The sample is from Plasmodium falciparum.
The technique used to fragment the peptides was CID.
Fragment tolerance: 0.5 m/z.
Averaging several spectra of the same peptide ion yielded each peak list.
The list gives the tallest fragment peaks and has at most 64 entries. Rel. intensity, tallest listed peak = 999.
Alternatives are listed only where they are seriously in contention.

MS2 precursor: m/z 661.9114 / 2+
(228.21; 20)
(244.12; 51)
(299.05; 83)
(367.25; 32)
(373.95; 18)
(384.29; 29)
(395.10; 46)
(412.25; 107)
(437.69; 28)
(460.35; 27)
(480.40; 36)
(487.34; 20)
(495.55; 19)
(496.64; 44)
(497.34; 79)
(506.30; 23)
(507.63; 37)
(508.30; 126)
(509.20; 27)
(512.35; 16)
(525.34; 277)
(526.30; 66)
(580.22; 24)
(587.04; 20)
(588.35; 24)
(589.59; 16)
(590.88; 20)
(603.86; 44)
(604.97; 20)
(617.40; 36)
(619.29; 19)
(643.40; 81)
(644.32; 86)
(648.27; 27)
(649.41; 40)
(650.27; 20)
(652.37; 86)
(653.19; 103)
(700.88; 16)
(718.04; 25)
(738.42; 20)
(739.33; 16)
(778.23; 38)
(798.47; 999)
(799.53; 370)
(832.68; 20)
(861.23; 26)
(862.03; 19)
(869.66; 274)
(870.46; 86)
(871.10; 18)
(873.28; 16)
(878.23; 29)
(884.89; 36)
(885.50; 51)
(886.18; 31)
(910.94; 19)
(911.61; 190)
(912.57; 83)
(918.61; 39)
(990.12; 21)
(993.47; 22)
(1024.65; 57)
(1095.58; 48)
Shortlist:
- LNALIPLQTALR - almost certain
Bonds covered: 5 of 11
Order taken from the database: L1-A3, P6-L7, T9-R12
Marked peaks:
(228.21; 20) "unassigned"
(244.12; 51) "unassigned"
(299.05; 83) "b3"
(367.25; 32) "unassigned"
(373.95; 18) "unassigned"
(384.29; 29) "a4"
(395.10; 46) "unassigned"
(412.25; 107) "b4"
(437.69; 28) "unassigned"
(460.35; 27) "y4"
(480.40; 36) "unassigned"
(487.34; 20) "unassigned"
(495.55; 19) "unassigned"
(496.64; 44) "unassigned"
(497.34; 79) "a5"
(506.30; 23) "unassigned"
(507.63; 37) "unassigned"
(508.30; 126) "b5-NH3"
(509.20; 27) "b5-NH3 iso1"
(512.35; 16) "unassigned"
(525.34; 277) "b5"
(526.30; 66) "b5 iso1"
(580.22; 24) "unassigned"
(587.04; 20) "unassigned"
(588.35; 24) "y5"
(589.59; 16) "unassigned"
(590.88; 20) "unassigned"
(603.86; 44) "unassigned"
(604.97; 20) "unassigned"
(617.40; 36) "unassigned"
(619.29; 19) "unassigned"
(643.40; 81) "unassigned"
(644.32; 86) "unassigned"
(648.27; 27) "unassigned"
(649.41; 40) "unassigned"
(650.27; 20) "unassigned"
(652.37; 86) "unassigned"
(653.19; 103) "precursor-H2O^2"
(700.88; 16) "unassigned"
(718.04; 25) "unassigned"
(738.42; 20) "unassigned"
(739.33; 16) "unassigned"
(778.23; 38) "unassigned"
(798.47; 999) "y7"
(799.53; 370) "y7 iso1"
(832.68; 20) "unassigned"
(861.23; 26) "unassigned"
(862.03; 19) "unassigned"
(869.66; 274) "unassigned"
(870.46; 86) "unassigned"
(871.10; 18) "unassigned"
(873.28; 16) "unassigned"
(878.23; 29) "unassigned"
(884.89; 36) "unassigned"
(885.50; 51) "unassigned"
(886.18; 31) "unassigned"
(910.94; 19) "unassigned"
(911.61; 190) "y8"
(912.57; 83) "y8 iso1"
(918.61; 39) "unassigned"
(990.12; 21) "unassigned"
(993.47; 22) "unassigned"
(1024.65; 57) "y9"
(1095.58; 48) "unassigned"